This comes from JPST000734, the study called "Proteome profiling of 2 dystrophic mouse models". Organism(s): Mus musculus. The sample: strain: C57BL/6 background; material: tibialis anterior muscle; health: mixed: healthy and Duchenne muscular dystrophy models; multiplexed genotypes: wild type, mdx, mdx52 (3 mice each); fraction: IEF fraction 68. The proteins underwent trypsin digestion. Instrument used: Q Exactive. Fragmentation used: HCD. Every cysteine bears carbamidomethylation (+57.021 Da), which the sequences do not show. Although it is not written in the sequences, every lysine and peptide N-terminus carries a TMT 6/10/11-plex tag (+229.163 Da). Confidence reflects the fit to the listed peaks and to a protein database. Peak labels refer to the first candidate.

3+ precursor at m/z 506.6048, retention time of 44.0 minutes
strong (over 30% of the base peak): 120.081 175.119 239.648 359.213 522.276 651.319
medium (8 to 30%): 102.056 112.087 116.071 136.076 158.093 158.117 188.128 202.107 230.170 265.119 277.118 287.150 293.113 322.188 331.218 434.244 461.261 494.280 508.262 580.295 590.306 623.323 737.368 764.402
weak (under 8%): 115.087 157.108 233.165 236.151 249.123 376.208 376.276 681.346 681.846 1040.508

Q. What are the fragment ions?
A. y1 +R = 175.119, y2 +R = 331.218, y3(2+) +F = 239.648, y6(2+) +LFE = 434.244, y8(2+) +YE = 580.295, b1 +E = 359.213, b2 +Y = 522.276, b3 +E = 651.319, b4 +L = 764.402, b6 +FE = 1040.508, y1-18 = 157.108, y1-17 = 158.093, y3-17 = 461.261, y4-17 = 590.306, y5-17 = 737.368, a2 = 494.280, a3 = 623.323, int FE-28 = 249.123, int YE-28 = 265.119, int FE = 277.118, int YE = 293.113, immonium E = 102.056, immonium R-17 = 112.087, immonium F = 120.081, immonium Y = 136.076, whole tag = 230.170

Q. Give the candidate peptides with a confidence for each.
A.
- EYELFEFRR [0.99]